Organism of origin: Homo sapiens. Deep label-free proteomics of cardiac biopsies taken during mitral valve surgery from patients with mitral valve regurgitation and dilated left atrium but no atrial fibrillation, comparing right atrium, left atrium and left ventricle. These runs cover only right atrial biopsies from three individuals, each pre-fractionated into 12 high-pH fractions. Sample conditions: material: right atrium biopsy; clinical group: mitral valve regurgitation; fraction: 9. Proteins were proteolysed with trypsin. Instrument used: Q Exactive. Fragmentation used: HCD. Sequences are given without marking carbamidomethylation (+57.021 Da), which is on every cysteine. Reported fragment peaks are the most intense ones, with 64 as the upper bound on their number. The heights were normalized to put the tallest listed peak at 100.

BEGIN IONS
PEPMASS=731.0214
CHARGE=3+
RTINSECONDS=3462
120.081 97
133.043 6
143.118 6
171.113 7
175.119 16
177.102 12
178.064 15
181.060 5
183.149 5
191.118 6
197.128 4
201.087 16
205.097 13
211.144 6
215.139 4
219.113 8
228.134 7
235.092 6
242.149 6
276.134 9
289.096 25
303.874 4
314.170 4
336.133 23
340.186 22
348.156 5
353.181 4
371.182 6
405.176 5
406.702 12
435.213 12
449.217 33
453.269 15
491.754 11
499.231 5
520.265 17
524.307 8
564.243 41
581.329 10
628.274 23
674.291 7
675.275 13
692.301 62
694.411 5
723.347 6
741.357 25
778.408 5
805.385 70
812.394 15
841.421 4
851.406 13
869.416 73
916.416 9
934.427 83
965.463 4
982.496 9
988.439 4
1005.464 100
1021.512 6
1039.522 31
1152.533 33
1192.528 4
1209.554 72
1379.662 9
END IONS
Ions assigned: -
Putative peptide: no peptide assigned
Neutral mass: 2190.042 Da